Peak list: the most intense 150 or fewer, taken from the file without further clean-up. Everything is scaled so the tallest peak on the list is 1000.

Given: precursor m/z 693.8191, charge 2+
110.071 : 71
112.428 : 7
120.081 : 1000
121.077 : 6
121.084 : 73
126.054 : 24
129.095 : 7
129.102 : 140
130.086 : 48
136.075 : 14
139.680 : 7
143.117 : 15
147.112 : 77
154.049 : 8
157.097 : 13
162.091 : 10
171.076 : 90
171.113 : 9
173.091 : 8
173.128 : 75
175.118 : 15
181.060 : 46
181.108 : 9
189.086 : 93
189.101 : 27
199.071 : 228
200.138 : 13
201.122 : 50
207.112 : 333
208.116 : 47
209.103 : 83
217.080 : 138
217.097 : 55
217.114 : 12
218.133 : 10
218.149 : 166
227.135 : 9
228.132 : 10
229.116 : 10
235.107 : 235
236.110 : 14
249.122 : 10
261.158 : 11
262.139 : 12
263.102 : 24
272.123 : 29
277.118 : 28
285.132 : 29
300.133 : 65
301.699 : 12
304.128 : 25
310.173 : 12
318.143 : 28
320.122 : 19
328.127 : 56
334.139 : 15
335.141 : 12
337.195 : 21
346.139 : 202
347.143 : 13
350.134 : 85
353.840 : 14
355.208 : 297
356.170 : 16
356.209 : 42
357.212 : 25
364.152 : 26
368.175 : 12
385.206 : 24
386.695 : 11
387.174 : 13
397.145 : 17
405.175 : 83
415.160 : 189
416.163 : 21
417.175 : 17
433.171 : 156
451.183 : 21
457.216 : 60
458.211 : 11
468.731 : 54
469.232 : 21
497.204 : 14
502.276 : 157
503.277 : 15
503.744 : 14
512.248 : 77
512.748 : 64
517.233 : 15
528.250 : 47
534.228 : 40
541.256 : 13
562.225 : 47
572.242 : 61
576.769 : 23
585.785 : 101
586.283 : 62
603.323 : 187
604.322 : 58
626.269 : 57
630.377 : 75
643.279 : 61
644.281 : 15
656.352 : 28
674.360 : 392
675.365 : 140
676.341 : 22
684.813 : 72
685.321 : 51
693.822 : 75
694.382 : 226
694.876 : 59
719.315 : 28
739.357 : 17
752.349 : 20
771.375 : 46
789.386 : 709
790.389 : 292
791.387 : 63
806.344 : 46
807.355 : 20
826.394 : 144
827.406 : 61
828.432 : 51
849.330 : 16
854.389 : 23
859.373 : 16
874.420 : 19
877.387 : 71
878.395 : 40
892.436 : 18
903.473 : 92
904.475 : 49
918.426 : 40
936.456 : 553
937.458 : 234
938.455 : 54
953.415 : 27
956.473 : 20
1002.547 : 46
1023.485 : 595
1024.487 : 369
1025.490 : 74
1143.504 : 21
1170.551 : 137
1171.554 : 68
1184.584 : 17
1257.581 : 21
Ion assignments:
imm. H: 110.071
imm. F: 120.081
imm. F iso1: 121.084
y1-H2O: 129.102
y1-NH3: 130.086
y1: 147.112
internal AT: 173.091
internal HA-CO: 181.108
a2: 189.086
b2-H2O: 199.071
y2-H2O: 200.138
y2-NH3: 201.122
internal SF-CO: 207.112
internal SF-CO iso1: 208.116
internal HA: 209.103
b2: 217.080
internal SF-H2O: 217.097
y2: 218.149
internal SF: 235.107
internal SF iso1: 236.110
internal TF: 249.122
internal FD: 263.102
internal FH: 285.132
internal FDA: 334.139
y3-H2O: 337.195
b3-H2O: 346.139
b3-H2O iso1: 347.143
internal SFD: 350.134
y3: 355.208
internal FHA: 356.170
y3 iso1: 356.209
b3: 364.152
b4-H2O: 433.171
b4: 451.183
internal ATFH: 457.216
y8²⁺: 468.731
y8²⁺ iso1: 469.232
internal FSFD: 497.204
y4: 502.276
y4 iso1: 503.277
y9²⁺: 512.248
y9²⁺ iso1: 512.748
y10-H2O²⁺: 576.769
y10²⁺: 585.785
y10²⁺ iso1: 586.283
y5: 603.323
y5 iso1: 604.322
y6-H2O: 656.352
y6: 674.360
y6 iso1: 675.365
precursor-H2O²⁺: 684.813
precursor-H2O²⁺ iso1: 685.321
precursor²⁺: 693.822
y7-H2O: 771.375
y7: 789.386
y7 iso1: 790.389
y7 iso2: 791.387
y8: 936.456
y8 iso1: 937.458
y8 iso2: 938.455
y9: 1023.485
y9 iso1: 1024.487
y9 iso2: 1025.490
y10: 1170.551
y10 iso1: 1171.554
y11: 1257.581
Top candidate: ESFSFDATFHAK, probability 99%
Modified residues: none; Elemental formula: C64H87N15O20; Monoisotopic mass: 1385.6252 Da; Precursor error: -1.1 ppm; Backbone bonds with an ion: 11 of 11; From protein: Caspase-3 (CASP3, P42574); Residues: 248-259; Observed mass: 1385.624 Da

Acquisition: The sample comes from Homo sapiens. Note that fragmentation was by HCD.